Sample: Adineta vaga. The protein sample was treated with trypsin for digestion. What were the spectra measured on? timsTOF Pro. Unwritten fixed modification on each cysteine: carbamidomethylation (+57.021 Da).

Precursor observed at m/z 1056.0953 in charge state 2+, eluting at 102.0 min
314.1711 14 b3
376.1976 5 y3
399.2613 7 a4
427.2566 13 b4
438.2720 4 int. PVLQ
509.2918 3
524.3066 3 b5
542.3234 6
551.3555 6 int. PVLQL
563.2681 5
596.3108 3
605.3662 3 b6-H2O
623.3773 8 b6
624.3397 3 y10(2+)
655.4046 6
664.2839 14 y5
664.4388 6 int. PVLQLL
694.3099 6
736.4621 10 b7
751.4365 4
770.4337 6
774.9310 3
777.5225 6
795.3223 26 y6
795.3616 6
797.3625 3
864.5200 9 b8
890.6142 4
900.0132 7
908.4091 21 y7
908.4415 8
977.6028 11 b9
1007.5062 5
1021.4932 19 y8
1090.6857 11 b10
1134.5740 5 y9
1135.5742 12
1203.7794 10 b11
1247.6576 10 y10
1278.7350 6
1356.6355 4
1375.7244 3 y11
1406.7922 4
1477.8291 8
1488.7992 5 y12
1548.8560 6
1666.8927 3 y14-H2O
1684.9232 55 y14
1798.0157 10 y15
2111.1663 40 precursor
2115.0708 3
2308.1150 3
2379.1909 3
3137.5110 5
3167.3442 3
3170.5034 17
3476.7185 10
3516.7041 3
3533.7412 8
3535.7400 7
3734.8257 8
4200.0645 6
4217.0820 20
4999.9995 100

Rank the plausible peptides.
EALLPVLQLLILMCQSNR (confidence 0.95)